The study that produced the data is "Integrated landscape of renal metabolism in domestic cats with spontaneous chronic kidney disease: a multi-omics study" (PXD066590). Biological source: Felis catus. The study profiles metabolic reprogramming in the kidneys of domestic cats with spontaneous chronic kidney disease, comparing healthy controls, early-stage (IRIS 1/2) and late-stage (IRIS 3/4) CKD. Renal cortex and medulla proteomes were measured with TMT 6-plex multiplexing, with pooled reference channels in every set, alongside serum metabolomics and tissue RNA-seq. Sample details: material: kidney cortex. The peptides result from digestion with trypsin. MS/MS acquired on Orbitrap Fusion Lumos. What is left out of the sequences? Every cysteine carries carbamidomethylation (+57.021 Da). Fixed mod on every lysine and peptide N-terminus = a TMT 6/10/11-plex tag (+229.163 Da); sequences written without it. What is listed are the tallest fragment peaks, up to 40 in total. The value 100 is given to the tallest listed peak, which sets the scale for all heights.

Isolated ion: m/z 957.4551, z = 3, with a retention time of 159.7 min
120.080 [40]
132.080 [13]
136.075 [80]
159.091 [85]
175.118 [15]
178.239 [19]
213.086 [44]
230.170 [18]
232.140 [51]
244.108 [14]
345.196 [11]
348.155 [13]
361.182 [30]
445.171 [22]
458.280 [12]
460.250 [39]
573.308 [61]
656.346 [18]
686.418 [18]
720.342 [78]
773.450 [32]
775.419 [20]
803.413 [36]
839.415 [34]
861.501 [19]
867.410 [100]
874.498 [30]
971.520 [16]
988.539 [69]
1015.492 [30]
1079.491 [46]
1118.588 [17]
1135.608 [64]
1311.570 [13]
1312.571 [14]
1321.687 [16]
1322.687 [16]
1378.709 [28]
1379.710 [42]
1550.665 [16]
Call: DLDM[+15.9949]FPDYSYGWFNTSLIVEGR (near certain, 99%)
Mods: oxidation on M4
Mass error: -1.3 ppm
Intensity explained: 91%
Bonds covered: 17 of 21
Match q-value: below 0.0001
Taxon: Felis catus
Residues the ladder does not order: P6-D7, Y8-Y10
Fragment matches: {"120.080": "imm. F", "136.075": "imm. Y", "159.091": "imm. W", "175.118": "y_1", "213.086": "int. PD", "230.170": "cleaved tag", "232.140": "y_2", "244.108": "int. GW", "345.196": "b_1", "361.182": "y_3", "458.280": "b_2", "460.250": "y_4", "573.308": "b_3", "656.346": "b_4-CH4SO", "686.418": "y_6", "720.342": "b_4", "773.450": "y_7", "803.413": "b_5-CH4SO", "839.415": "a_5", "867.410": "b_5", "874.498": "y_8", "971.520": "y_9-NH3", "988.539": "y_9", "1015.492": "b_7-CH4SO", "1079.491": "b_7", "1118.588": "y_10-NH3", "1135.608": "y_10", "1311.570": "b_9-H2O", "1312.571": "b_9-H2O+i", "1321.687": "y_11", "1322.687": "y_11+i", "1378.709": "y_12", "1379.710": "y_12+i"}